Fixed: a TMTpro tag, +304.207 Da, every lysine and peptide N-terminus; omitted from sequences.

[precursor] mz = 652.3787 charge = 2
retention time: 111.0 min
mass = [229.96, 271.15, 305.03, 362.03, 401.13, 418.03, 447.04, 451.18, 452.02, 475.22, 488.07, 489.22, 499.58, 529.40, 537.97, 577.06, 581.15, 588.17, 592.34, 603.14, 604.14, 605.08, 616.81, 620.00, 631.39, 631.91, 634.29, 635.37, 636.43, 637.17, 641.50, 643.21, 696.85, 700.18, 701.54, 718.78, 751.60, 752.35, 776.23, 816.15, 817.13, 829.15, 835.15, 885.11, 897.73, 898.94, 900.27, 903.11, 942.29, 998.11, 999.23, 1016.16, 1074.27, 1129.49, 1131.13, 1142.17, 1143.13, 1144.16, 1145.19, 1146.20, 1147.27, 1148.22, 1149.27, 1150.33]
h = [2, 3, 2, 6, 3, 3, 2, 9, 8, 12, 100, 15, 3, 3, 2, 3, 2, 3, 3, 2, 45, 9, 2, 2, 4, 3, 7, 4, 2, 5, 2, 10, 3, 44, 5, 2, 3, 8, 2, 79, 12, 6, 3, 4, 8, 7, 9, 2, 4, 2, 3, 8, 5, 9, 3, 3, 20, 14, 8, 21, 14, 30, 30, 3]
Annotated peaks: y3 401.13 | y4 488.07 | y5 603.14 | y6 700.18 | y7 829.15 | y8 942.29 | b1 362.03 | b2 475.22 | b3 604.14 | b5 816.15 | b8 1129.49 | a2 447.04 | p-H2O++ 643.21 | y4 isotope 489.22 | b3 isotope 605.08 | b5 isotope 817.13
ID: GIEPDSLLR, probability 99%
PTMs: only the fixed ones; Molecular formula: C51[13C]7H99N13[15N]2O18; Mass error: -3.0 ppm; Matched intensity: 55%; Bond coverage: 7 of 8; Precursor neutral mass: 1302.743 Da

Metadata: This sample is of Bacillus phage SPO1 origin. Protein digestion was performed with trypsin. Note that the data were acquired on Orbitrap Eclipse with CID fragmentation. Low-resolution MS/MS; allow 0.5 m/z on fragment masses.